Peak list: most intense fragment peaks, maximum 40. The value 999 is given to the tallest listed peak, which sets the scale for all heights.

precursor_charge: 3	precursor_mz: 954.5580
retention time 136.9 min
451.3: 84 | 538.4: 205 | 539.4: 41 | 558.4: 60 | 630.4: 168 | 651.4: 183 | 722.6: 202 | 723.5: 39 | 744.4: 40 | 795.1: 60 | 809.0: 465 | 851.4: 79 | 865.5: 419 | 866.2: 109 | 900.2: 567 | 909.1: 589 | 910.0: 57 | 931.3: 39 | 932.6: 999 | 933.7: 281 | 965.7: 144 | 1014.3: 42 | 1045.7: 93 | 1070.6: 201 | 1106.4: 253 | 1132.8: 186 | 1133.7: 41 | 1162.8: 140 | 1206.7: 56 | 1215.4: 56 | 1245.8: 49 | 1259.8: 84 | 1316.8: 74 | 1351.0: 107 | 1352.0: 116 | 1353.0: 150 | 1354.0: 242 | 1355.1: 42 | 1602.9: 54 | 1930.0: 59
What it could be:
* [+304.2071]-QSYK[+304.2071]GSPMEISLPIALSK[+304.2071], probability 99%
Chemical formula: C111[13C]21H220N24[15N]6O36S; Monoisotopic mass: 2860.6554 Da; Precursor error: -1.1 ppm; Intensity explained: 83%; Cleavages seen: 12 of 17; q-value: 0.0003; Source protein: Leukotriene A-4 hydrolase (LTA4H, P09960); Position in protein: 80-97; Protein's organism: Homo sapiens
Assigned peaks:
451.3: 84 y1+ | 538.4: 205 y2+ | 539.4: 41 y2+ isotope | 558.4: 60 b4++ | 630.4: 168 b6++ | 651.4: 183 y3+ | 722.6: 202 y4+ | 723.5: 39 y4+ isotope | 744.4: 40 none | 795.1: 60 none | 809.0: 465 b9++ | 851.4: 79 none | 865.5: 419 b10++ | 866.2: 109 none | 900.2: 567 b11-H2O++ | 909.1: 589 b11++ | 910.0: 57 none | 931.3: 39 none | 932.6: 999 y6+ | 933.7: 281 y6+ isotope | 965.7: 144 b12++ | 1014.3: 42 b13++ | 1045.7: 93 y7+ | 1070.6: 201 b14++ | 1106.4: 253 b15++ | 1132.8: 186 y8+ | 1133.7: 41 y8+ isotope | 1162.8: 140 b16++ or y16-H2O++ | 1206.7: 56 none | 1215.4: 56 y17++ | 1245.8: 49 y9+ | 1259.8: 84 b6+ | 1316.8: 74 none | 1351.0: 107 none | 1352.0: 116 none | 1353.0: 150 none | 1354.0: 242 none | 1355.1: 42 none | 1602.9: 54 y12+ | 1930.0: 59 b12+

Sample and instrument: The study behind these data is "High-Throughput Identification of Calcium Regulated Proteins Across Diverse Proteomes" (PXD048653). Species: Homo sapiens. Sample conditions: strain: HEK293T; material: cell lysate, soluble fraction after heating; treatment: thermal gradient 42-62 °C (PISA); fraction: 3. Proteins were subjected to digestion with trypsin. The measurements used Orbitrap Eclipse as the mass spectrometer and CID for fragmentation. Fragment m/z values are accurate only to about 0.5.